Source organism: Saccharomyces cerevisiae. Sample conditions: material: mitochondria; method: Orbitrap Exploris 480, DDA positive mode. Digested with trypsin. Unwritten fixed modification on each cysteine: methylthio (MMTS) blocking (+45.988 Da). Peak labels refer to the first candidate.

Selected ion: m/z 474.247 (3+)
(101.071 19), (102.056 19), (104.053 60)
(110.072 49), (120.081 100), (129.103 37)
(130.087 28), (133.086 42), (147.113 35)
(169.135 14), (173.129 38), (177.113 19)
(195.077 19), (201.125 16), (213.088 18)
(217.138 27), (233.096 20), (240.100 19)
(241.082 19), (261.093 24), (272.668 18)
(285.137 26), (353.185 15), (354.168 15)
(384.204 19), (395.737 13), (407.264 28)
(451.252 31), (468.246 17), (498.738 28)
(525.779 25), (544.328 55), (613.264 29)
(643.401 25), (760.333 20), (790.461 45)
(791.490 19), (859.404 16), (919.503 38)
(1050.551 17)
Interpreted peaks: [(147.113, "y1 +K"), (407.264, "y3 +FL"), (544.328, "y4 +H"), (272.668, "y4 2+"), (643.401, "y5 +V"), (790.461, "y6 +F"), (395.737, "y6 2+"), (919.503, "y7 +E"), (1050.551, "y8 +M"), (525.779, "y8 2+"), (129.103, "y1-H2O"), (130.087, "y1-NH3"), (451.252, "y7-H2O 2+"), (240.100, "b2-H2O"), (241.082, "b2-NH3"), (353.185, "b3-H2O"), (354.168, "b3-NH3"), (613.264, "b5-H2O"), (760.333, "b6-H2O"), (859.404, "b7-H2O"), (498.738, "b8-H2O 2+"), (101.071, "a1"), (468.246, "prec-H2O 3+"), (233.096, "int ME-CO"), (261.093, "int ME"), (285.137, "int HF"), (384.204, "int FVH"), (102.056, "imm E"), (104.053, "imm M"), (110.072, "imm H"), (120.081, "imm F")]
Likeliest peptide: QEIMEFVHFLK
Estimated probability: 0.99
Molecular formula: C67H101N15O17S
Monoisotopic mass: 1419.7221 Da
Explained intensity: 81%
Backbone bonds with an ion: 7 of 10
Organism: Saccharomyces cerevisiae
Measured neutral mass: 1419.719 Da